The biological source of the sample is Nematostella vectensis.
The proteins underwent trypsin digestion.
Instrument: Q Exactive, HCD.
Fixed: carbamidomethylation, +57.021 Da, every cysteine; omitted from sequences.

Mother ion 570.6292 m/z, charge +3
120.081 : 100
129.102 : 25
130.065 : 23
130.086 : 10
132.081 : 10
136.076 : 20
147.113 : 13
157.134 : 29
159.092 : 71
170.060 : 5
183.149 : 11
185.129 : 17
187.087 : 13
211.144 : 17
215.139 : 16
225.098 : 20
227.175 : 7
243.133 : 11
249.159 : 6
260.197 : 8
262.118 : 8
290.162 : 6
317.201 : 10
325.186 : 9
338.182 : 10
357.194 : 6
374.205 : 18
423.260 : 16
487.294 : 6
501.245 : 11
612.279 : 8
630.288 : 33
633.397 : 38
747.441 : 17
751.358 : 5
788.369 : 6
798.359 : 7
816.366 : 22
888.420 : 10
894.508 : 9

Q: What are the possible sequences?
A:
1) HSLYEWFNPLYLK, 0.99

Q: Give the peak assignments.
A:
147.113: y1
260.197: y2
423.260: y3
633.397: y5
317.201: y5^2
747.441: y6
894.508: y7
225.098: b2
338.182: b3
501.245: b4
630.288: b5
816.366: b6
129.102: y1-H2O
130.086: y1-NH3
612.279: b5-H2O
798.359: b6-H2O
788.369: a6
183.149: internal-PL-CO
211.144: internal-PL
262.118: internal-FN
325.186: internal-NPL
374.205: internal-PLY
487.294: internal-PLYL
120.081: imm F
136.076: imm Y
159.092: imm W

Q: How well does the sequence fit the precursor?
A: Calc. m/z 570.6277, error +2.6 ppm.

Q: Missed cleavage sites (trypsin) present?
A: No.